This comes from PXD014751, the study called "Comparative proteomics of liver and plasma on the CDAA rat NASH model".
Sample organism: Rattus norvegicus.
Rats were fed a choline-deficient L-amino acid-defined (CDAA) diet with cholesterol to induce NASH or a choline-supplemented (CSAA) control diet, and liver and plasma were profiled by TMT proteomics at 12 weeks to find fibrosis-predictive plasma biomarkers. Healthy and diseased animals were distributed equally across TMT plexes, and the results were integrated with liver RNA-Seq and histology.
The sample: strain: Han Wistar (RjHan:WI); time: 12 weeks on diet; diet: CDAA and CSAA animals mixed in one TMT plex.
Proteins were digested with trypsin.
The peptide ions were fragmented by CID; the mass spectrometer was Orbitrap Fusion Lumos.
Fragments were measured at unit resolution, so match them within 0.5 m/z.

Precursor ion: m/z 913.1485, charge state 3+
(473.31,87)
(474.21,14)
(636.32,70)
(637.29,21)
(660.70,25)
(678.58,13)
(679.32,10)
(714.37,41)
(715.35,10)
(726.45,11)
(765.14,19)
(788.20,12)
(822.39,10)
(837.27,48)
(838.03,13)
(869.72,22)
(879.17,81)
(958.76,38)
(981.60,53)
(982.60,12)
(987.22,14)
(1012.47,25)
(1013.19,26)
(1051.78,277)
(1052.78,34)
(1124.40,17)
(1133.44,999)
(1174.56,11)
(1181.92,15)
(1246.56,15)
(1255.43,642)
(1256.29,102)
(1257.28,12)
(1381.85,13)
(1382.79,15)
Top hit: (+229.16)-EEIIPVAPDYDK(+229.16)SGEYPFPL
Probability: 90%
Modified residues: a TMT 6/10/11-plex tag on the N-terminus and a TMT 6/10/11-plex tag on K12; Molecular formula: C123[13C]8H195N23[15N]2O38; Precursor mass error: -2.5 ppm; Explained intensity: 84%; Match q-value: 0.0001; Protein match: Medium-chain specific acyl-CoA dehydrogenase, mitochondrial (Acadm, P08503); Residues: 58-77; Protein's organism: Rattus norvegicus; Termini: one end was not made by the enzyme
Peak identities:
ion	m/z
y4	473.31
y5	636.32
y13²⁺	879.17
y16²⁺	1012.47
b4	714.37
b7	981.60
b13²⁺	958.76
b15²⁺	1051.78
b16²⁺	1133.44
b18²⁺	1255.43
y4 13C	474.21
y5 13C	637.29
b4 13C	715.35
b7 13C	982.60